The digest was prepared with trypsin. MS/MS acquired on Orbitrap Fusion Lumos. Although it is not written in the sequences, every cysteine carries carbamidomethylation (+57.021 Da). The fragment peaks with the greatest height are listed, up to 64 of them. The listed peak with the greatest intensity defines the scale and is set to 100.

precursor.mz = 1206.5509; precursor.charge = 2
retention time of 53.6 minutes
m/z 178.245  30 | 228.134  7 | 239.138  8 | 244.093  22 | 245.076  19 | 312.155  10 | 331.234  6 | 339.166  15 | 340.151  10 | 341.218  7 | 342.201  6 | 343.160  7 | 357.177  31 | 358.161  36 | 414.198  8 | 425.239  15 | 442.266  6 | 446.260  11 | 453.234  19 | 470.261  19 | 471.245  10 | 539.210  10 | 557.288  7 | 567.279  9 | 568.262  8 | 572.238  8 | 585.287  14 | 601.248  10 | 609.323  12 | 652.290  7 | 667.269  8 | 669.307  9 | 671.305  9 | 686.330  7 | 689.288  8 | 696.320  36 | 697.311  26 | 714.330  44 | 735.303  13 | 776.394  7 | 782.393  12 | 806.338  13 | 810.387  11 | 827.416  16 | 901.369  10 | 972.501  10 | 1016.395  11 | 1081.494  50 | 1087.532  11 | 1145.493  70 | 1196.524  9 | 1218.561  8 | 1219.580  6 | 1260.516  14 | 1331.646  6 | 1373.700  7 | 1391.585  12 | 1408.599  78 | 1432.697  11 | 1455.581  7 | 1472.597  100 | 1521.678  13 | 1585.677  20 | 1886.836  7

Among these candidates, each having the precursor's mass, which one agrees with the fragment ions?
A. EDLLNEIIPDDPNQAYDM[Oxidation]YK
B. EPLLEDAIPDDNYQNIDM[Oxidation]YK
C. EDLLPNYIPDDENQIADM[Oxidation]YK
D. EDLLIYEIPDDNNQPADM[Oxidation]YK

Choice A (EDLLNEIIPDDPNQAYDM[Oxidation]YK). Matching b and y ions: 13 for A, 1 for B, 4 for C and 4 for D.

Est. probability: 99%
What each peak is: 572.238 y4, 735.303 y5, 806.338 y6, 1145.493 y9, 1260.516 y10, 1472.597 y12, 1585.677 y13, 245.076 b2, 358.161 b3, 471.245 b4, 585.287 b5, 714.330 b6, 827.416 b7, 671.305 y5-CH4SO, 1081.494 y9-CH4SO, 1196.524 y10-CH4SO, 1408.599 y12-CH4SO, 1455.581 y12-NH3, 1521.678 y13-CH4SO, 340.151 b3-H2O, 453.234 b4-H2O, 567.279 b5-H2O, 568.262 b5-NH3, 696.320 b6-H2O, 810.387 b7-NH3, 686.330 a6, 228.134 int. LN, 244.093 int. NE, 339.166 int. LNE-H2O, 341.218 int. LLN, 342.201 int. DLL, 357.177 int. LNE, 470.261 int. LLNE, 539.210 int. PDDPN, 667.269 int. PDDPNQ, 689.288 int. PNQAYD